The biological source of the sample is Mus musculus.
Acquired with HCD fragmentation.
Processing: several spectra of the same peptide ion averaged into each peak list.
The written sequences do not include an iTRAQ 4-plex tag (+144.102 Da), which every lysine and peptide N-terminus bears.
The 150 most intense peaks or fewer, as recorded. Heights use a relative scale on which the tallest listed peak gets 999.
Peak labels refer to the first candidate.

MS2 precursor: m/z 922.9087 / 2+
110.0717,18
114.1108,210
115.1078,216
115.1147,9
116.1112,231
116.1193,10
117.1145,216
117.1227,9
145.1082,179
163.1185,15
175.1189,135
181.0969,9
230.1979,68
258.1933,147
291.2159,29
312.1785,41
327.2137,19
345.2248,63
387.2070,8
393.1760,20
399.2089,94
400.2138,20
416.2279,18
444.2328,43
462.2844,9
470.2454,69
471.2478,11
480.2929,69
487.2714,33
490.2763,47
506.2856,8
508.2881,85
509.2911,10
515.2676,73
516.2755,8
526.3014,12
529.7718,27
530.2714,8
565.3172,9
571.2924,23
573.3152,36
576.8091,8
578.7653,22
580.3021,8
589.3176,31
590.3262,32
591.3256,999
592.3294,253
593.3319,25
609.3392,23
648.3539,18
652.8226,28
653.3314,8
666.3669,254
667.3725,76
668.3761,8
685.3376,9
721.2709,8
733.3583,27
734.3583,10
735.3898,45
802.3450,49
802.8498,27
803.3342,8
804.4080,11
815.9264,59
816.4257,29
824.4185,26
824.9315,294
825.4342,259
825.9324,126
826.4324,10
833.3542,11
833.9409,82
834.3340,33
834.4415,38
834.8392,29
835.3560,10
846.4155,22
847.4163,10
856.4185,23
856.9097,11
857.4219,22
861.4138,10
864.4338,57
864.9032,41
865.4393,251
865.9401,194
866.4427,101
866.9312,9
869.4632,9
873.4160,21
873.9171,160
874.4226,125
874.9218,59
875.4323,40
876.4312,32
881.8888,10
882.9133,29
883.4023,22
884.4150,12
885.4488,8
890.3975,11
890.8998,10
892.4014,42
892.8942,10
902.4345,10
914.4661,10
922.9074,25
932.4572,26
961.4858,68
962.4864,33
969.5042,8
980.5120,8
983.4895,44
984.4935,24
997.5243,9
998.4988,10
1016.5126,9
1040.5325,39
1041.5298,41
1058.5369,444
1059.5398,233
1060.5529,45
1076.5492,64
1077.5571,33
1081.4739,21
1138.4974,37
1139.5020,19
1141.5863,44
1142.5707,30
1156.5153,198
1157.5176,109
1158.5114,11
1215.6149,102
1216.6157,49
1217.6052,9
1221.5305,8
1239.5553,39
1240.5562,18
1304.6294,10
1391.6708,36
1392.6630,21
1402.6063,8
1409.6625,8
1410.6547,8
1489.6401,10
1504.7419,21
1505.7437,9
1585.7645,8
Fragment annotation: 175.1189 y1, 312.1785 y2, 399.2089 y3, 470.2454 y4, 666.3669 y6, 1156.5153 y10, 578.7653 y10(2+), 258.1933 b1, 345.2248 b2, 508.2881 b3, 883.4023 b6, 648.3539 y6-18, 735.3898 y7-98, 864.4338 y8-98, 961.4858 y9-98, 1058.5369 y10-98, 1138.4974 y10-18, 529.7718 y10-98(2+), 1239.5553 y11-98, 1402.6063 y12-98, 1489.6401 y13-98, 327.2137 b2-18, 490.2763 b3-18, 591.3256 b4-98, 914.4661 b7-98, 1081.4739 b8-98, 230.1979 a1, 480.2929 a3, 873.9171 precursor-98(2+), 922.9074 precursor(2+), 110.0717 H immonium, 145.1082 whole tag, 114.1108 reporter ion, 115.1078 reporter ion, 115.1147 reporter ion, 116.1112 reporter ion, 116.1193 reporter ion, 117.1145 reporter ion, 117.1227 reporter ion, 400.2138 y3 iso1, 471.2478 y4 iso1, 509.2911 b3 iso1, 530.2714 y10-98(2+) iso1, 592.3294 b4-98 iso1, 593.3319 b4-98 iso2, 667.3725 y6 iso1, 668.3761 y6 iso2, 874.4226 precursor-98(2+) iso1, 874.9218 precursor-98(2+) iso2, 875.4323 precursor-98(2+) iso3, 884.4150 b6 iso1, 962.4864 y9-98 iso1, 1059.5398 y10-98 iso1, 1060.5529 y10-98 iso2, 1139.5020 y10-18 iso1, 1157.5176 y10 iso1, 1158.5114 y10 iso2, 1240.5562 y11-98 iso1
Best candidate: ISYT[Phospho]PPES[Phospho]PVASHR - 0.99
Modified residues: phosphorylation on T4 and phosphorylation on S8 | Source protein: Transcription factor ETV6 (Etv6, P97360) | Residues: 15-28 | Organism: Mus musculus